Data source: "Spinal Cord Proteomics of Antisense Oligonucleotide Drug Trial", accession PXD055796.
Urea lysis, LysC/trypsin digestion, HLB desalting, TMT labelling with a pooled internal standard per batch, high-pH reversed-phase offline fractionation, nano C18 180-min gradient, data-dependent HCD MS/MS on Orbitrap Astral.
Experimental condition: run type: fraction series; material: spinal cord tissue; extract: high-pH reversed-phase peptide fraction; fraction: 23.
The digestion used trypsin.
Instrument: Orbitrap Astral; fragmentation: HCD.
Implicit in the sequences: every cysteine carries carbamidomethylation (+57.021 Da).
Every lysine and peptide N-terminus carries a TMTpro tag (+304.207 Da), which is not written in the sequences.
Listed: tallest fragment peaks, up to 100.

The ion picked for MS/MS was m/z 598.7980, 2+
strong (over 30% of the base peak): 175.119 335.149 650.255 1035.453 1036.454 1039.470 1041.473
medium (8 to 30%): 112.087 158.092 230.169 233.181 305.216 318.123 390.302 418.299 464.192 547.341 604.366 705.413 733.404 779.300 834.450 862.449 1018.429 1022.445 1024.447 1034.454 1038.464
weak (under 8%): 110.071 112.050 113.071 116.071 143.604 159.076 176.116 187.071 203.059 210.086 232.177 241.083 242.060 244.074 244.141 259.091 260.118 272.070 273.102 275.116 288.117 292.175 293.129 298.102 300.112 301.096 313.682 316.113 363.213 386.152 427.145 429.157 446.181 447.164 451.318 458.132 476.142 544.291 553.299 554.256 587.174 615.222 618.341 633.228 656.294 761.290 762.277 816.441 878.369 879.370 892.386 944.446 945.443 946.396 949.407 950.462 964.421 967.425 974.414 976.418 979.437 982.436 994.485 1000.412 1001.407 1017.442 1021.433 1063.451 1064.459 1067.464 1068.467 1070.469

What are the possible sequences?
1. LEGEECR - 99%

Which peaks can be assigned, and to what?
112.087: immonium R-NH3, 158.092: y1-NH3+, 175.119: y1+, 288.117: y4-H2O++, 298.102: internal-EGE-H2O, 305.216: cleaved tag, 316.113: internal-EGE, 318.123: y2-NH3+, 335.149: y2+, 390.302: a1+, 418.299: b1+, 446.181: y3-H2O+, 447.164: y3-NH3+, 464.192: y3+, 476.142: internal-GEEC, 547.341: b2+, 604.366: b3+, 633.228: y5-NH3+, 650.255: y5+, 705.413: a4+, 733.404: b4+, 761.290: y6-H2O+, 762.277: y6-NH3+, 779.300: y6+, 834.450: a5+, 862.449: b5+